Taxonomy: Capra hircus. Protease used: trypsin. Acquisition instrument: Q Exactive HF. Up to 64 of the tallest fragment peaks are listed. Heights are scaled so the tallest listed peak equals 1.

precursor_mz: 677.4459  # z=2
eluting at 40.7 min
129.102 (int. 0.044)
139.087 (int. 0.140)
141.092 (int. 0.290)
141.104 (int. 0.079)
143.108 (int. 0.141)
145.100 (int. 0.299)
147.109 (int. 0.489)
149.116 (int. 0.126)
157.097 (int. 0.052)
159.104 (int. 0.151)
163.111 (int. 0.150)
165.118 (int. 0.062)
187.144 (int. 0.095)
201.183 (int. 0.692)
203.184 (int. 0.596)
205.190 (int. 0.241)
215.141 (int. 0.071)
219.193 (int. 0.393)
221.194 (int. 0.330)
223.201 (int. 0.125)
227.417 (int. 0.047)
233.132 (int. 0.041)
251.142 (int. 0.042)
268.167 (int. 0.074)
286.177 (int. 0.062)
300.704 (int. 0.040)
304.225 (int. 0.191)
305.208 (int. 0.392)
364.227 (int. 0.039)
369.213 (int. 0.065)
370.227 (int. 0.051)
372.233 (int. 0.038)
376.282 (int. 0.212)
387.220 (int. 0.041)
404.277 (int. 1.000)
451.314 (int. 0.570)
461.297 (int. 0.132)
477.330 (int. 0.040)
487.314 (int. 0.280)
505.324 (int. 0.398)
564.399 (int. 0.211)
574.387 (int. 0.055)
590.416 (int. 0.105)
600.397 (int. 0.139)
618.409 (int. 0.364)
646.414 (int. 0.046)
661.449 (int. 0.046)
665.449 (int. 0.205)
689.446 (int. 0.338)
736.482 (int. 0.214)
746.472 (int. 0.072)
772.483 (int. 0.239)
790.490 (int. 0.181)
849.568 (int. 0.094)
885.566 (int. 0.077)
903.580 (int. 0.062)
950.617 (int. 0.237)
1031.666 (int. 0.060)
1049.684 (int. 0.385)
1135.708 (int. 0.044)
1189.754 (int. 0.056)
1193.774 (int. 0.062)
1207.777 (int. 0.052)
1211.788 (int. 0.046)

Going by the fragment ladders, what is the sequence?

The neutral mass is 1352.877 Da for the 2+ precursor at m/z 677.4459.

y series | from C-terminus | start H2O + H+ (19.018):
y1 451.314: +432.296 = K(+304.21)
y2 564.399: +113.085 = L/I
y3 665.449: +101.050 = T
y4 736.482: +71.033 = A
y5 849.568: +113.086 = L/I
y6 950.617: +101.049 = T
The last y ion falls 403.27 short of MH+, which corresponds to V with the terminal +304.21

b series (read from the N-terminus; start 1.007, a proton):
b1 404.277: +403.270 = V with the terminal +304.21
b2 505.324: +101.047 = T
b3 618.409: +113.085 = L/I
b4 689.446: +71.037 = A
b5 790.490: +101.044 = T
b6 903.580: +113.090 = L/I
Step from the last b ion to MH+ less water: 432.29 = K(+304.21)

So the match is (+304.21)-VTLATLK(+304.21), and its mass works out to 1352.885 Da. The mass differences alone cannot distinguish L from I.

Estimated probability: 99%
Fragment matches: 305.21: tag ion; 376.28: a1; 387.22: int TLAT; 404.28: b1; 451.31: y1; 477.33: a2; 487.31: b2-H2O; 505.32: b2; 564.40: y2; 590.42: a3; 600.40: b3-H2O; 618.41: b3; 661.45: a4; 665.45: y3; 689.45: b4; 736.48: y4; 772.48: b5-H2O; 790.49: b5; 849.57: y5; 885.57: b6-H2O; 903.58: b6; 950.62: y6